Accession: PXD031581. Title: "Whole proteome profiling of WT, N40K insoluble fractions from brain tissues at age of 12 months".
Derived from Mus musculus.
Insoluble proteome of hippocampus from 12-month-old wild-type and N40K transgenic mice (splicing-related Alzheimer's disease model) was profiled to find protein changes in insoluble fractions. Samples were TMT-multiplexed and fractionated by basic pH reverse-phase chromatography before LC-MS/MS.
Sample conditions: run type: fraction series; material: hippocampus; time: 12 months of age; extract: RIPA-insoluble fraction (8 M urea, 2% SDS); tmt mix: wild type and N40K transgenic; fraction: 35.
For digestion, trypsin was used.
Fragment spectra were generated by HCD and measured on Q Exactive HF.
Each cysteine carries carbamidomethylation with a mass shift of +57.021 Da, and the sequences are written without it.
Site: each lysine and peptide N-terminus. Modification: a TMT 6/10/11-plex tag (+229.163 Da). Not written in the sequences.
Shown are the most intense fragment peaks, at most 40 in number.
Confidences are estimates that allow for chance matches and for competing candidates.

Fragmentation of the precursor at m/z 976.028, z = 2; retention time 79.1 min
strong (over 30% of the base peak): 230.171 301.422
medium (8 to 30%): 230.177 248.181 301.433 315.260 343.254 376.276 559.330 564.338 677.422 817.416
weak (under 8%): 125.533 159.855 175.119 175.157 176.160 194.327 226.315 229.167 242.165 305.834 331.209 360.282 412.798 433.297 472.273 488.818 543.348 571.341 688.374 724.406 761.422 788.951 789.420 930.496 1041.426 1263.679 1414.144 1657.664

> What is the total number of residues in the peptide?
Residues: 13.

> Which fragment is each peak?
y1 376.28, y3 564.34, y4 677.42, y9 1263.68, b1 343.25, b3 559.33, b4 688.37, b5 817.42, b6 930.50, a1 315.26, a5 789.42, cleaved tag 230.17

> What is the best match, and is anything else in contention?
LTDEELQTDLGMK
Confidence: very strong

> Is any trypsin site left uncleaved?
Count: 0.

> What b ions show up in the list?
b1, b3, b4, b5 and b6.

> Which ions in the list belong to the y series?
y1, y3, y4 and y9.

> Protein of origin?
NAD(+) hydrolase SARM1 (Sarm1, Q6PDS3), residues 446 to 458.